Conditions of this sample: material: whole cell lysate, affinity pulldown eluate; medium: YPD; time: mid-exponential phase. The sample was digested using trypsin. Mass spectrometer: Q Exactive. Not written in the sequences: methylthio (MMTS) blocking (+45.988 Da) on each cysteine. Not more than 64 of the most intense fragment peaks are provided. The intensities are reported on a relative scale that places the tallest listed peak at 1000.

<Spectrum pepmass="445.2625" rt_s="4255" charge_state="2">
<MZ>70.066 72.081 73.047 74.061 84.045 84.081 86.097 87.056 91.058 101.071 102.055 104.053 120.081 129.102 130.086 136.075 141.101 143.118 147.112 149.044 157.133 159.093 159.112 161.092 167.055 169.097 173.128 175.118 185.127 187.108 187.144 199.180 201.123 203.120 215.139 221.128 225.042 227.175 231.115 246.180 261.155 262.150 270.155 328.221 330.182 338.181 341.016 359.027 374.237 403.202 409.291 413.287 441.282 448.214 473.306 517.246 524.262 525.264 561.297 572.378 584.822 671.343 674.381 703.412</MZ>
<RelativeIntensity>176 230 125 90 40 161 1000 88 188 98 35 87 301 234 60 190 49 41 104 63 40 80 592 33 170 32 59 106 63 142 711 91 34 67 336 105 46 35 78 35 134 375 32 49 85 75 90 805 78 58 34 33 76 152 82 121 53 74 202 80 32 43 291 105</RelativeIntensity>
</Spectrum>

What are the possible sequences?
SVMVVINK
Estimated probability: 99%
Could also be: n/a

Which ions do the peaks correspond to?
mz,ion
72.081,imm. V
84.081,imm. K-17
86.097,imm. L/I
87.056,imm. N
104.053,imm. M
129.102,y1-18
130.086,y1-17
147.112,y1
159.112,a2
169.097,b2-18
187.108,b2
261.155,y2
330.182,VMV internal
374.237,y3
473.306,y4
572.378,y5
703.412,y6

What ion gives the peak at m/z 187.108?
Peak m/z 187.108 -> b2: the first 2 residues (SV), charge 1+.

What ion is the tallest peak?
What appears at m/z 86.097 is imm. L/I, namely the immonium ion of leucine or isoleucine.

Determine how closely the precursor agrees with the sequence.
Error in ppm: +0.2 (calculated m/z 445.2624).